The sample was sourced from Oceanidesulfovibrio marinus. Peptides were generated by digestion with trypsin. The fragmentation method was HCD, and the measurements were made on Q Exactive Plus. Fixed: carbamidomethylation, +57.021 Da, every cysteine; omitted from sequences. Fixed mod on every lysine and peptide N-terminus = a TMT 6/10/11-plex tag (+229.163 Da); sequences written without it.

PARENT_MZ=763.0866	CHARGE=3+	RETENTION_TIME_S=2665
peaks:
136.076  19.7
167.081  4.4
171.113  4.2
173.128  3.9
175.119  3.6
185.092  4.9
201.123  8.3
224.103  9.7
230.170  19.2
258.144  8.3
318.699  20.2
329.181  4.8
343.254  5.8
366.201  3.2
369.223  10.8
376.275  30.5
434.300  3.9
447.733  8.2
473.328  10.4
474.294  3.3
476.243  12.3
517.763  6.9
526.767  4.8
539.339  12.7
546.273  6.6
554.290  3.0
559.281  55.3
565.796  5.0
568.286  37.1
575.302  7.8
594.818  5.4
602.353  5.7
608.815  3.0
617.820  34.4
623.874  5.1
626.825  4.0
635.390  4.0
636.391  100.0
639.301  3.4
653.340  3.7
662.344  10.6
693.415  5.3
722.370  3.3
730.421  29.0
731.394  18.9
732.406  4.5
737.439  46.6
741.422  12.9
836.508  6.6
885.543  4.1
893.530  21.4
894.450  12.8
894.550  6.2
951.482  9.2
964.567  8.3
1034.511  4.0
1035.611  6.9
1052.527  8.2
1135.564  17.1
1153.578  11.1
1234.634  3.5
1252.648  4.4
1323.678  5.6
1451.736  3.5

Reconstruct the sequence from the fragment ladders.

In neutral form, the 3+ precursor at m/z 763.0866 has a mass of 2286.238 Da.

The y series goes from the C-terminus, and its starting value is water plus a proton (19.018):
y1 376.275: +357.257 = K(+229.16)
y2 539.339: +163.064 = Y
y3 636.391: +97.052 = P
y4 737.439: +101.048 = T
y5 836.508: +99.069 = V
y6 893.530: +57.022 = G
y7 964.567: +71.037 = A
y8 1035.611: +71.044 = A
MH+ minus the last y ion: 1251.63 = a gap, left open

Stepping through the b ions from the N-terminus, beginning from a proton (1.007):
b1 343.254: +342.247 = L/I with the terminal +229.16
b2 474.294: +131.040 = M
b3 602.353: +128.059 = Q
b4 731.394: +129.041 = E
b5 894.450: +163.056 = Y
b6 951.482: +57.032 = G
b7 1052.527: +101.045 = T
b8 1153.578: +101.051 = T
b9 1252.648: +99.070 = V
b10 1323.678: +71.030 = A
b(n) 1451.736: +128.058 = a mass that would fit Q, or A + G

The matched peptide is LMQEYGTTVAAGVTPYK, calculated mass 2286.234 Da. Caveat: nothing in these steps tells L from I.

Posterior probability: 0.99
Labelled peaks:
ion	m/z
imm Y	136.076
internal-VA	171.113
internal-TV-CO	173.128
internal-TV	201.123
cleaved tag	230.170
internal-GVT	258.144
y3^2+	318.699
internal-AGVT	329.181
b1	343.254
y4^2+	369.223
y1	376.275
b2	474.294
y2	539.339
b3	602.353
y3	636.391
b4	731.394
y4	737.439
y5	836.508
y6	893.530
b5	894.450
b6	951.482
y7	964.567
b7-H2O	1034.511
y8	1035.611
b7	1052.527
b8-H2O	1135.564
b8	1153.578
b9-H2O	1234.634
b9	1252.648
b10	1323.678
b12	1451.736